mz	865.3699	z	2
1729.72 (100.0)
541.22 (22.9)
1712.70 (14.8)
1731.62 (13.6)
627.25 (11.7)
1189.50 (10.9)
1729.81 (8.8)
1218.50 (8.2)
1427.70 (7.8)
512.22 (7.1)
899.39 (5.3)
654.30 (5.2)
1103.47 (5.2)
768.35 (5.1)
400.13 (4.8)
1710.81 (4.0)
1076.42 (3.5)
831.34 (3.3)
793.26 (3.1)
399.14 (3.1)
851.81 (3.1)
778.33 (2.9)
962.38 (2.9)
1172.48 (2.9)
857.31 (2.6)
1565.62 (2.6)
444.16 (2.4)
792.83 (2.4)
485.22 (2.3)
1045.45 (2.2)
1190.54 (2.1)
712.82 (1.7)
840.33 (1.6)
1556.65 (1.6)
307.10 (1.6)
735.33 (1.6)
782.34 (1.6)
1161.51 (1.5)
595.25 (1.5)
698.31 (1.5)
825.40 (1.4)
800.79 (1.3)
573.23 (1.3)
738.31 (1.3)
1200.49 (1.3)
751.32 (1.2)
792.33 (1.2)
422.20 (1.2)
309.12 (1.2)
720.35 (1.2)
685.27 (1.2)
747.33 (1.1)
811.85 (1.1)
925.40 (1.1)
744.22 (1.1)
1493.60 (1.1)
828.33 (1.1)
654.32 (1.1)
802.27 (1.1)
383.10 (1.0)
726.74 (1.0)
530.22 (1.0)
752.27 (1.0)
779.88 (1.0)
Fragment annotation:
* 307.10 = y2 +C[Carbamidomethyl]Q
* 444.16 = y3 +H
* 541.22 = y4 +P
* 654.30 = y5 +L
* 768.35 = y6 +N
* 899.39 = y7 +M
* 1103.47 = y9 +GF
* 400.13 = b3 +[Gln->pyro-Glu]-QQC[Carbamidomethyl]
* 627.25 = b5 +IN
* 831.34 = b7 +GF
* 962.38 = b8 +M
* 1076.42 = b9 +N
* 1189.50 = b10 +L
* 792.33 = b13++ +PHC[Carbamidomethyl]
* 751.32 = y6-NH3
* 1200.49 = y10-NH3
* 383.10 = b3-NH3
* 1172.48 = b10-NH3
* 1565.62 = b13-H2O
* 1161.51 = a10
* 1729.72 = precursor
Best hit: [Gln->pyro-Glu]-QQC[Carbamidomethyl]INGFMNLPHC[Carbamidomethyl]Q 99%
Modifications: cyclisation to pyroglutamate on the N-terminus, carbamidomethylation on C3 and carbamidomethylation on C13
Molecular formula: C72H108N22O22S3
Precursor error: +4.7 ppm
Bond coverage: 9 of 13
Source protein: Sushi domain-containing protein (LOC115158775, A0A674A7T7)
Neutral mass: 1728.725 Da
Order not fixed by the main ion series: Q1-C3, I4-N5, G6-F7

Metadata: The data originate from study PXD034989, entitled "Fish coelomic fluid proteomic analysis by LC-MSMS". Cleavage enzyme: trypsin. The spectra were recorded on timsTOF Pro.